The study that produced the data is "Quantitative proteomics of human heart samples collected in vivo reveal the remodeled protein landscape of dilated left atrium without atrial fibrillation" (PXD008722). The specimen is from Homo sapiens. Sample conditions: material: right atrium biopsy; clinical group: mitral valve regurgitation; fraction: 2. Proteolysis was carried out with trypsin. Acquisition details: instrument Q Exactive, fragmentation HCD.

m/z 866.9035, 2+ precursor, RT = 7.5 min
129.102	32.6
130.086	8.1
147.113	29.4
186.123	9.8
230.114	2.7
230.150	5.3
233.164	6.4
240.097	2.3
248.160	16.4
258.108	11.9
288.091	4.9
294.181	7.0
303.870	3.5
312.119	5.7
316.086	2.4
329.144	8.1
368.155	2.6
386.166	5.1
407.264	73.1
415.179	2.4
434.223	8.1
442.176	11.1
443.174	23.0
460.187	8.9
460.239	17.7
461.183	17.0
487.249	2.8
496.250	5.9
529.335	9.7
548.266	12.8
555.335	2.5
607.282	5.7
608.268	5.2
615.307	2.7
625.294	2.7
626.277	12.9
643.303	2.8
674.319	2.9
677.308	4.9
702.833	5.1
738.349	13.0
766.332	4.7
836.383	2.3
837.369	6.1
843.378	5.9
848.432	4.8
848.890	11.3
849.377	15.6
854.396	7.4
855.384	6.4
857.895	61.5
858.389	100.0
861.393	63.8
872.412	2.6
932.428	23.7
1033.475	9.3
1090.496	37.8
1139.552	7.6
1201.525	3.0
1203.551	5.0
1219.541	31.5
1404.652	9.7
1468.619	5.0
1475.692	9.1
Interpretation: QEAGKEGTAPSENGETK 99%
Modifications: none | Chemical formula: C69H113N21O31 | Mass error: +0.8 ppm | Protein match: High mobility group nucleosome-binding domain-containing protein 3 (HMGN3, Q15651) | Protein's organism: Homo sapiens
Annotated peaks:
129.102	32.6 y1-H2O
130.086	8.1 y1-NH3
147.113	29.4 y1
186.123	9.8 int(GK)
230.114	2.7 a2
230.150	5.3 y2-H2O
233.164	6.4 unknown
240.097	2.3 b2-H2O
248.160	16.4 y2
258.108	11.9 b2
288.091	4.9 unknown
294.181	7.0 unknown
303.870	3.5 unknown
312.119	5.7 b3-NH3
316.086	2.4 unknown
329.144	8.1 b3
368.155	2.6 b4-H2O
386.166	5.1 b4
407.264	73.1 unknown
415.179	2.4 unknown
434.223	8.1 y4
442.176	11.1 unknown
443.174	23.0 unknown
460.187	8.9 unknown
460.239	17.7 unknown
461.183	17.0 unknown
487.249	2.8 unknown
496.250	5.9 b5-H2O
529.335	9.7 unknown
548.266	12.8 y5
555.335	2.5 unknown
607.282	5.7 unknown
608.268	5.2 unknown
615.307	2.7 a6
625.294	2.7 b6-H2O
626.277	12.9 b6-NH3
643.303	2.8 b6
674.319	2.9 y13++
677.308	4.9 y6
702.833	5.1 y14++
738.349	13.0 y15++
766.332	4.7 unknown
836.383	2.3 unknown
837.369	6.1 unknown
843.378	5.9 y8-H2O
848.432	4.8 unknown
848.890	11.3 unknown
849.377	15.6 unknown
854.396	7.4 b9-H2O
855.384	6.4 b9-NH3
857.895	61.5 precursor-H2O++
858.389	100.0 precursor-NH3++
861.393	63.8 y8
872.412	2.6 b9
932.428	23.7 y9
1033.475	9.3 y10
1090.496	37.8 y11
1139.552	7.6 unknown
1201.525	3.0 y12-H2O
1203.551	5.0 unknown
1219.541	31.5 y12
1404.652	9.7 y14
1468.619	5.0 b15-NH3
1475.692	9.1 y15